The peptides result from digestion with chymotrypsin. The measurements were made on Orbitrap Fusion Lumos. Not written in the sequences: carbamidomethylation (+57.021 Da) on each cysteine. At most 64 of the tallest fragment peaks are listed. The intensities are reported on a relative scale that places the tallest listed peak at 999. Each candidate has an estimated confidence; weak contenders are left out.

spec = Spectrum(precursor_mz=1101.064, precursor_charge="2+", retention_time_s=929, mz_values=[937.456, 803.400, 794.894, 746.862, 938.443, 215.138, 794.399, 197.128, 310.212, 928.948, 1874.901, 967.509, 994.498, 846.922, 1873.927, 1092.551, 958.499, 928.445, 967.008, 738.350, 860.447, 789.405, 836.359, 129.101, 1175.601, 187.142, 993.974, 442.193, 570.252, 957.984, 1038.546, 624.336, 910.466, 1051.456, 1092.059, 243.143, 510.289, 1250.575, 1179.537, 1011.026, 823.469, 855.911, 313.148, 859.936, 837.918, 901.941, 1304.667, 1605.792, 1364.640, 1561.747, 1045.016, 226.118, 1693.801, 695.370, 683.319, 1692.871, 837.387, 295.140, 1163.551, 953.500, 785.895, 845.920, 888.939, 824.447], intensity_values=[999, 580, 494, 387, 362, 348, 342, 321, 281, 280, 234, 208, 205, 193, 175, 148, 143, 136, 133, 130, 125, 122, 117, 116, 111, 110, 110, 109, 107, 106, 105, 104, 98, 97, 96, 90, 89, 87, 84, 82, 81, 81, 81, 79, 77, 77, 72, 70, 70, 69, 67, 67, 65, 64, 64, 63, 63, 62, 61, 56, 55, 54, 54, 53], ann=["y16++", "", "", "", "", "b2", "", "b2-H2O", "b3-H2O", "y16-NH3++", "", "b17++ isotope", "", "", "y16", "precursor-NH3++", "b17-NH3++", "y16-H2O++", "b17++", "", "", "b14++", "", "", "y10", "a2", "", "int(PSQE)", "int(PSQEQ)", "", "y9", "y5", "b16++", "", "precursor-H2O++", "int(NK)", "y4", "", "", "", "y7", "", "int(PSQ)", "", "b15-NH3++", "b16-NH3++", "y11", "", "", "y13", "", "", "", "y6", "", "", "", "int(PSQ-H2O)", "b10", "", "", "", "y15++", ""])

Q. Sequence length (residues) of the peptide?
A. Its length is 19 residues.

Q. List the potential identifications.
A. ITIPSQEQEHSQKANKISY (confidence 99%)